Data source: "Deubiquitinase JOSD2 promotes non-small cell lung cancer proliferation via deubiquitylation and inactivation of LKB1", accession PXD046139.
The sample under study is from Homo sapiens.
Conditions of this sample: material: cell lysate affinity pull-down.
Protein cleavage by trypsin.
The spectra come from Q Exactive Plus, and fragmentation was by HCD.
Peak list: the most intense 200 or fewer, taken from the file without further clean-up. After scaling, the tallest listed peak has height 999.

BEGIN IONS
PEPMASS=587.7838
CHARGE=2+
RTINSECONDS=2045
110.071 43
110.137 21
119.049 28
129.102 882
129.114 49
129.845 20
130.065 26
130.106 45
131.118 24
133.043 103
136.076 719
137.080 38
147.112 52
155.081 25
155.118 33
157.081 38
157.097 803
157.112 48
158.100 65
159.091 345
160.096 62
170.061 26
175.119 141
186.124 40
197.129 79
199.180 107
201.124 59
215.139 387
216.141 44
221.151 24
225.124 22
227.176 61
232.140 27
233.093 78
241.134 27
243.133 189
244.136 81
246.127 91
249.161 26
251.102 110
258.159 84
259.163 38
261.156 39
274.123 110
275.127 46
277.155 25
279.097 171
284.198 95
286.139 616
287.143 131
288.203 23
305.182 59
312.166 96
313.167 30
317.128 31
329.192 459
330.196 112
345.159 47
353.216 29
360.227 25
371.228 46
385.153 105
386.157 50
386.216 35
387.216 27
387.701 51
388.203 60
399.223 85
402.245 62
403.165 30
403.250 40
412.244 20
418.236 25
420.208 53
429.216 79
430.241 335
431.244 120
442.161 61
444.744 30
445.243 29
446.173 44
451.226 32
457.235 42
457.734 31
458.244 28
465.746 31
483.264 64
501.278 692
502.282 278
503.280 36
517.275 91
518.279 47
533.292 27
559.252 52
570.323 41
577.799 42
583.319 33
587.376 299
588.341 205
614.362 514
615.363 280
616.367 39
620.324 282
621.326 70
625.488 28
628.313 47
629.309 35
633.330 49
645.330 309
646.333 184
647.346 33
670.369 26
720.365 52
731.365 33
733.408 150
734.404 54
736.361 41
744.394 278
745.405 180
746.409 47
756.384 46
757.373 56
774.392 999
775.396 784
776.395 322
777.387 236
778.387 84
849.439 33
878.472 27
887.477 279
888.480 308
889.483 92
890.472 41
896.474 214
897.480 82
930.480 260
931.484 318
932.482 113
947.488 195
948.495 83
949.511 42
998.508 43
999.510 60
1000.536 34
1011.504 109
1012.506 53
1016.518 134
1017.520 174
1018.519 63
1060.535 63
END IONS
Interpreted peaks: 147.112 y1, 305.182 y3, 420.208 y4, 533.292 y5, 620.324 y6, 733.408 y7, 896.474 y8, 1011.504 y9, 279.097 b2, 442.161 b3, 129.102 y1-H2O, 201.124 y2-NH3, 251.102 a2, 136.076 immonium Y, 137.080 immonium Y 13C, 621.326 y6 13C, 897.480 y8 13C, 1012.506 y9 13C
Potential peptides:
* YN(+0.98)YLSLDSAK - good
Mods: deamidation on N2
Formula: C53H79N11O19
Monoisotopic mass: 1173.5554 Da
Matched intensity: 17%
Backbone bonds with an ion: 8 of 9
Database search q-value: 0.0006
Source protein: Unconventional myosin-Ib (MYO1B, O43795)